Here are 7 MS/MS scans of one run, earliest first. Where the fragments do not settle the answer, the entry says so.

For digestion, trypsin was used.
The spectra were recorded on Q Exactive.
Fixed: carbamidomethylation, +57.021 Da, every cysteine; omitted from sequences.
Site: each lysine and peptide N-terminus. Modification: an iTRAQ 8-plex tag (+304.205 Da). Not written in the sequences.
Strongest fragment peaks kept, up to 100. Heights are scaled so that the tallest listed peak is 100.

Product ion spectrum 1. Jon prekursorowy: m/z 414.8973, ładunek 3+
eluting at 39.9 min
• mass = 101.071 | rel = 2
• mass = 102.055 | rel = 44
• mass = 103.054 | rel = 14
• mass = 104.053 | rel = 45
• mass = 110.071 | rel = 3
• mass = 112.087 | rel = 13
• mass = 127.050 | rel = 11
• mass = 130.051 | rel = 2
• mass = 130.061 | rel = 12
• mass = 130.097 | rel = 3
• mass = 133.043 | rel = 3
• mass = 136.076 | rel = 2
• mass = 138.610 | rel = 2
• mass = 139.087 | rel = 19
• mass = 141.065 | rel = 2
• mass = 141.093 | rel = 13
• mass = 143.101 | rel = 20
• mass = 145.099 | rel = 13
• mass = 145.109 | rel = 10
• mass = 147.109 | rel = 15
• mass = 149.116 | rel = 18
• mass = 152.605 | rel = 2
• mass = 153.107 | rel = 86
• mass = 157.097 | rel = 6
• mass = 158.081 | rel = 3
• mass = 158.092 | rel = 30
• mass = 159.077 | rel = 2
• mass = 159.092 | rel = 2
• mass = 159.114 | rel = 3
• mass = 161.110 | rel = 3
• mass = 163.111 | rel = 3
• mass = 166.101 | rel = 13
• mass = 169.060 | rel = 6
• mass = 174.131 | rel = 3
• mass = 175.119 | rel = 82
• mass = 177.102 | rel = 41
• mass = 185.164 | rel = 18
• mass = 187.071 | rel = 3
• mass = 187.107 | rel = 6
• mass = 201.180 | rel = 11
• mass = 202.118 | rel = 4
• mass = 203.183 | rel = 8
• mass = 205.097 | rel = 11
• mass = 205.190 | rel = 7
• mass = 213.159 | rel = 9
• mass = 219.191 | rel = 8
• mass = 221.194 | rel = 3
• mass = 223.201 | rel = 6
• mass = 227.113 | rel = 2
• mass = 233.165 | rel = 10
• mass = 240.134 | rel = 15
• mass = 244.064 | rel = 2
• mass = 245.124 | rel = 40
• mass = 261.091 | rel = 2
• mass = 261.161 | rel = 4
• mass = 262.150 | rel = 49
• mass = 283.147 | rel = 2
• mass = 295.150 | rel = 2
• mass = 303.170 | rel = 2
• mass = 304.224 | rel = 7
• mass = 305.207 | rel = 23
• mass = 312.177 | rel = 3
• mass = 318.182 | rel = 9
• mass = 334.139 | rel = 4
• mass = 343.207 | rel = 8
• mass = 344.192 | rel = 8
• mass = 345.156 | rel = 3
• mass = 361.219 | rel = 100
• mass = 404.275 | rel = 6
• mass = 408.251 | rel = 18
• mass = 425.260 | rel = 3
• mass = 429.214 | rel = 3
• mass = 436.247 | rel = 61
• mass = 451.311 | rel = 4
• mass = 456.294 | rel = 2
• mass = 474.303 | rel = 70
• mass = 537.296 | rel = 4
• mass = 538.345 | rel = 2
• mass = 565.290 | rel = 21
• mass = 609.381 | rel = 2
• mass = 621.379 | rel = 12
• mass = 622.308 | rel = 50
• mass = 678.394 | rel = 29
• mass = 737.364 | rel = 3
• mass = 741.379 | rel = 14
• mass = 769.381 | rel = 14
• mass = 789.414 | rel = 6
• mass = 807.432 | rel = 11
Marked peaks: 175.119 y(1) | 262.150 y(2) | 361.219 y(3) | 621.379 y(5) | 678.394 y(6) | 807.432 y(7) | 436.247 b(1) | 565.290 b(2) | 622.308 b(3) | 158.092 y(1)-NH3 | 245.124 y(2)-NH3 | 343.207 y(3)-H2O | 344.192 y(3)-NH3 | 789.414 y(7)-H2O | 408.251 a(1) | 537.296 a(2) | 159.077 int. EG-CO | 159.114 int. VS-CO | 169.060 int. EG-H2O | 187.071 int. EG | 187.107 int. VS | 233.165 int. LF-CO | 261.161 int. LF | 318.182 int. GLF | 102.055 immonium E | 104.053 immonium M | 112.087 immonium R-NH3
Plausible peptides:
1) MEGLFVSR (30%)
2) MEGLVFSR (15%)
The peaks leave doubt about the order of one residue pair.

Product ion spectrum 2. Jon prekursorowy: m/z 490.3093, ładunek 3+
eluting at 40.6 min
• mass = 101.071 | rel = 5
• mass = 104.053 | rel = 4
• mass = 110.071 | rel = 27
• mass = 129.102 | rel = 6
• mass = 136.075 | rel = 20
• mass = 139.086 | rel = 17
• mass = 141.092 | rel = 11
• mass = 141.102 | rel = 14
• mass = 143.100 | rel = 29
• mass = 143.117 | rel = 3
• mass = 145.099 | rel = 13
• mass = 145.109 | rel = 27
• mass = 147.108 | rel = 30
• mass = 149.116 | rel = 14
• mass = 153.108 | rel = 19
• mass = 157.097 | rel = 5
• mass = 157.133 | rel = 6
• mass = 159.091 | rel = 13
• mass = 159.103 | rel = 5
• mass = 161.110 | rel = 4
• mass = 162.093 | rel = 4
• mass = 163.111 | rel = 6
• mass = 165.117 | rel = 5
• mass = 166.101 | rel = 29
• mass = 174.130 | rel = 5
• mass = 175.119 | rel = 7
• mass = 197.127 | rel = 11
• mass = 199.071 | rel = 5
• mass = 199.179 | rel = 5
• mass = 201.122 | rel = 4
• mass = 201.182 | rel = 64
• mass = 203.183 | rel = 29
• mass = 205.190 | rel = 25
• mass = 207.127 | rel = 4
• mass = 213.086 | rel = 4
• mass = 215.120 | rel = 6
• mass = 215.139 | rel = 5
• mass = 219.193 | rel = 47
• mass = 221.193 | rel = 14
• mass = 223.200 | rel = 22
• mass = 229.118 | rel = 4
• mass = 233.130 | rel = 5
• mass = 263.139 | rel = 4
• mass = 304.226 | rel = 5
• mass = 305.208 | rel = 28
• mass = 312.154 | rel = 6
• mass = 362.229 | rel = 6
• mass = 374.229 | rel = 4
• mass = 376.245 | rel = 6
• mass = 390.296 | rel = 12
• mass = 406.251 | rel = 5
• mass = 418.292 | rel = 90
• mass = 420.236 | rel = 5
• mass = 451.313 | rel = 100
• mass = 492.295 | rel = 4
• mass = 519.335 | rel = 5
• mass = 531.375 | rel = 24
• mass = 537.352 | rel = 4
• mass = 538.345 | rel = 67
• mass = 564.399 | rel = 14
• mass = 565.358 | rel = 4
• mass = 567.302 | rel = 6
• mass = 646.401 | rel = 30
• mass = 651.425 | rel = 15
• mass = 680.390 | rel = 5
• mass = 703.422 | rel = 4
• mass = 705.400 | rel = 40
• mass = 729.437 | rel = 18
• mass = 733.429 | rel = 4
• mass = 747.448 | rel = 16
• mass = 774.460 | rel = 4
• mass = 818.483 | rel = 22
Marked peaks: 451.313 y(1) | 538.345 y(2) | 651.425 y(3) | 418.292 b(1) | 531.375 b(2) | 646.401 b(3) | 747.448 b(4) | 818.483 b(5) | 729.437 b(4)-H2O | 390.296 a(1) | 305.208 intact tag
Plausible peptides:
1) ILDTALSK (95%)

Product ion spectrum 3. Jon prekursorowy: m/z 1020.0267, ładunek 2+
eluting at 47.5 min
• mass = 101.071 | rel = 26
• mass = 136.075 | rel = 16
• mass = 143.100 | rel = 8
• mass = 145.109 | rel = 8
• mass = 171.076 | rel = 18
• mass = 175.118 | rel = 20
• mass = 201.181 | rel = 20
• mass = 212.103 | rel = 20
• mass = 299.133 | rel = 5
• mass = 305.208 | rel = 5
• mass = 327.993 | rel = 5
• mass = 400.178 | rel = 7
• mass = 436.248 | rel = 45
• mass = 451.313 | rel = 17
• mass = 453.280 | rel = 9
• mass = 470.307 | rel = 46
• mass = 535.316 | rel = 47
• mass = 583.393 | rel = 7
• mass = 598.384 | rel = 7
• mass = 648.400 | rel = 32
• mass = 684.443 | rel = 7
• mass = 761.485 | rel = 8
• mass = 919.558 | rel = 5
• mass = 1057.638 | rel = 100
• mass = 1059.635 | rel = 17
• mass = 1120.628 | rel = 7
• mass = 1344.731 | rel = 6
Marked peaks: -
Plausible peptides: no reliable match

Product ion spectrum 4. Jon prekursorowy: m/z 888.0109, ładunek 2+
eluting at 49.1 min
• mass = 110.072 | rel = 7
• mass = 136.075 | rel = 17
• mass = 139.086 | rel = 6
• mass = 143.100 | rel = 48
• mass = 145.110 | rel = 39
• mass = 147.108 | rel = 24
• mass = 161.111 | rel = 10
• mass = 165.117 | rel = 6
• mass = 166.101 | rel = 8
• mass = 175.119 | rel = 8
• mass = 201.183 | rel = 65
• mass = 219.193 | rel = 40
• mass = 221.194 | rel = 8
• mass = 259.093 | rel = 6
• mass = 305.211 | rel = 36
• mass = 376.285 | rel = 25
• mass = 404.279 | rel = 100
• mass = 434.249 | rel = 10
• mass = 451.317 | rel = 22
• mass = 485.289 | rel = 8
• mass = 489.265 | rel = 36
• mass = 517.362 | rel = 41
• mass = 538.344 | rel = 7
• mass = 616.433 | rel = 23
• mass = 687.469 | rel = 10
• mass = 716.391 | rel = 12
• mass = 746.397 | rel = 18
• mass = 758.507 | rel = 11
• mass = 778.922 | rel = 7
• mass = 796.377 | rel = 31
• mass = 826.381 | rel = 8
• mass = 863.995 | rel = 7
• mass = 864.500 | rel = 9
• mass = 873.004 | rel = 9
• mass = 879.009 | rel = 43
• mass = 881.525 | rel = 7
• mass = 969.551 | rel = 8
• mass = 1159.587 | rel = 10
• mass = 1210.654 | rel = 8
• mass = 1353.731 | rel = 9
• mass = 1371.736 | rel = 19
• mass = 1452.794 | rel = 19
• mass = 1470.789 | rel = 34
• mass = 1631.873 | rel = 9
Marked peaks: -
Plausible peptides: none found

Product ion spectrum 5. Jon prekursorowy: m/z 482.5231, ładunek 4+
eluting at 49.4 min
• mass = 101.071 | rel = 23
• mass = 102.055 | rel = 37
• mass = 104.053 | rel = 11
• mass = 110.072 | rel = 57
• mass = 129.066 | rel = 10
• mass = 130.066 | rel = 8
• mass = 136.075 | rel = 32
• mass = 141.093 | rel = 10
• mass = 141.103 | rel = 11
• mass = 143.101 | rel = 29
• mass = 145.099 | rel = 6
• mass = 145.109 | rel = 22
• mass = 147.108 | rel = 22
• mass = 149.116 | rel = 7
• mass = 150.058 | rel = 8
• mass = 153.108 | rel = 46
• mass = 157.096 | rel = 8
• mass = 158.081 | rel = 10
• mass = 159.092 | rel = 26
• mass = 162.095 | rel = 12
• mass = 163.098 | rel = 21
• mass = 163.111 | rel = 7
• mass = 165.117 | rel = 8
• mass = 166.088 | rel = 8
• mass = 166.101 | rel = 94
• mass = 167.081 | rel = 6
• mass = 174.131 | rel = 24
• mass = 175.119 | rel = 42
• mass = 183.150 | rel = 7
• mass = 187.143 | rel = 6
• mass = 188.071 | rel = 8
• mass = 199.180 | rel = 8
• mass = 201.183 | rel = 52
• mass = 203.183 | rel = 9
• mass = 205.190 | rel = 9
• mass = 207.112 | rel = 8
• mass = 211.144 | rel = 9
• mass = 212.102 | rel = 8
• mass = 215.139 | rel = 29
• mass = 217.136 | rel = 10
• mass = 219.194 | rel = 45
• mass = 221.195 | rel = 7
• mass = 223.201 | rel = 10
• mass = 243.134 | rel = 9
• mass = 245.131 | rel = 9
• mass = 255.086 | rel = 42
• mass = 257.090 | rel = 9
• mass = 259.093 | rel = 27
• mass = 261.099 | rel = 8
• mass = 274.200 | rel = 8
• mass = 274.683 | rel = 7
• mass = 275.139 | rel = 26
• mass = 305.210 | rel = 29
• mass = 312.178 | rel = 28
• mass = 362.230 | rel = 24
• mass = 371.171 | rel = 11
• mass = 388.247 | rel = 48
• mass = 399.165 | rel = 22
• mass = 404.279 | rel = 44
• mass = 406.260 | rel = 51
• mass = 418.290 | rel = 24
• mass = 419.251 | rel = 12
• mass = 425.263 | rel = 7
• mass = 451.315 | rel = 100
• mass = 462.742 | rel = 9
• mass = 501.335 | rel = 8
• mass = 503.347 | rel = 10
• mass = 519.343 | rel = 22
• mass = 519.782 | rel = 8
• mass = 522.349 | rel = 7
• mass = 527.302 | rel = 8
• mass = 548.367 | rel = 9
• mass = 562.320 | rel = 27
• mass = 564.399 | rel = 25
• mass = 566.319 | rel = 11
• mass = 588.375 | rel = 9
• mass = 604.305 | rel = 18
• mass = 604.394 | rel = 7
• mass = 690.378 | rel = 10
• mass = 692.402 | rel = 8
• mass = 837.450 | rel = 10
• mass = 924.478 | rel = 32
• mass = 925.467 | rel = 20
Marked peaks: 175.119 y(1) | 312.178 y(2) | 425.263 y(3) | 562.320 y(4) | 690.378 y(5) | 837.450 y(6) | 924.478 y(7) | 462.742 y(7)²⁺ | 406.260 b(1) | 519.343 b(2) | 501.335 b(2)-H2O | 101.071 immonium Q | 102.055 immonium E | 110.072 immonium H | 305.210 intact tag
Plausible peptides:
1) TIEEIISFQHLHR (98%)

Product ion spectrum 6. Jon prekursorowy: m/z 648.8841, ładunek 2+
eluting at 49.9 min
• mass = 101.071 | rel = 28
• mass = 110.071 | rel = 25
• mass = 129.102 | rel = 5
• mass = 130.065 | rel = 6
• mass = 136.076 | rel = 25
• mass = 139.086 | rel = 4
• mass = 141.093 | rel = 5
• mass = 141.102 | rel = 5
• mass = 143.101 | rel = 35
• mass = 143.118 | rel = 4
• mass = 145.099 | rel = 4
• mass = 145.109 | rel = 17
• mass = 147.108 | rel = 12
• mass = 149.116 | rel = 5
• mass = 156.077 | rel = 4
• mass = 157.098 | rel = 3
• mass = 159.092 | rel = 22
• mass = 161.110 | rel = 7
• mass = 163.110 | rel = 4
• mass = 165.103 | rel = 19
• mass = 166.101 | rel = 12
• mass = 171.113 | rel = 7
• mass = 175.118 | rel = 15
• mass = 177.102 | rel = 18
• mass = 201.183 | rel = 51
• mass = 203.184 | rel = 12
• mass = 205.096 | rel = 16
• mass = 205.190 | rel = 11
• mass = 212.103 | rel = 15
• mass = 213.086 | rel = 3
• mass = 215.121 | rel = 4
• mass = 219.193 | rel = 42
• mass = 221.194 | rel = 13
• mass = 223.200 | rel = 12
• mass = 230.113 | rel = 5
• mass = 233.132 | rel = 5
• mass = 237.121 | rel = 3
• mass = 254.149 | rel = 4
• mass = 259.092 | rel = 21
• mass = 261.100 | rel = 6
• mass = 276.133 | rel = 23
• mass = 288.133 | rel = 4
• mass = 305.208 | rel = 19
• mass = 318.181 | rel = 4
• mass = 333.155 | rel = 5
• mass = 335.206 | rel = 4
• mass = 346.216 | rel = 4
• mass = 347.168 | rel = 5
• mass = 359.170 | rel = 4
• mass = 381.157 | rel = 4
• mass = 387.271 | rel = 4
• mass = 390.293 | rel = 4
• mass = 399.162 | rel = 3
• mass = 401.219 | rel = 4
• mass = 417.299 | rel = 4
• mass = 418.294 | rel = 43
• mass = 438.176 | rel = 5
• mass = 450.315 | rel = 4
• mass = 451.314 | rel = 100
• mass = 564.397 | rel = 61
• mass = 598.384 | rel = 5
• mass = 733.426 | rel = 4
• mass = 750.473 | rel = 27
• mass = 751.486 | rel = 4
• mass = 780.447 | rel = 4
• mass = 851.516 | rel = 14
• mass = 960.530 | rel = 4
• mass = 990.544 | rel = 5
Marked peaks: -
Plausible peptides: unidentified

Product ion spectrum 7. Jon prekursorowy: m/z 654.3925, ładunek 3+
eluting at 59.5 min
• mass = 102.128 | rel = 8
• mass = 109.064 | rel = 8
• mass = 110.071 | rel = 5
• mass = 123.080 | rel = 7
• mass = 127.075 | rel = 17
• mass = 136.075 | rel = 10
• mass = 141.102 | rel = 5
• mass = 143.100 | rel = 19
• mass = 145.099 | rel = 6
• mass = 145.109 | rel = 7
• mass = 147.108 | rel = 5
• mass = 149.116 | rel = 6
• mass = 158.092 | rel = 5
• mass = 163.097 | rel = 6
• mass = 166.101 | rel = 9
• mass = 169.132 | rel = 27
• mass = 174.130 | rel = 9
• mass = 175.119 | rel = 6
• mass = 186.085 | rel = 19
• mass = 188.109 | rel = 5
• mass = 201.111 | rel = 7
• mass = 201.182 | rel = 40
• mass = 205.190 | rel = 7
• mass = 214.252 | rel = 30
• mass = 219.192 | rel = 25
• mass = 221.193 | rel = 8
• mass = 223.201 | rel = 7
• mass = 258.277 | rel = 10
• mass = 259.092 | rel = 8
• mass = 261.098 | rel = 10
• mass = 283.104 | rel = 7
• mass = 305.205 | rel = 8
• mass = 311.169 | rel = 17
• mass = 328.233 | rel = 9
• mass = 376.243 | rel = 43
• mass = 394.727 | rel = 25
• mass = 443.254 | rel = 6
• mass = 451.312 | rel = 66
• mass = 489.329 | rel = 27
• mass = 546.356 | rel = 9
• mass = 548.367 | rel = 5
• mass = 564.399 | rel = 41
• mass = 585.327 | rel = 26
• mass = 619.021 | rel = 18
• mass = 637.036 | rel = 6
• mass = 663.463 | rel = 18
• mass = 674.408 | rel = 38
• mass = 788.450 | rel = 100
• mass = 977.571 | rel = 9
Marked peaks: -
Plausible peptides: unidentified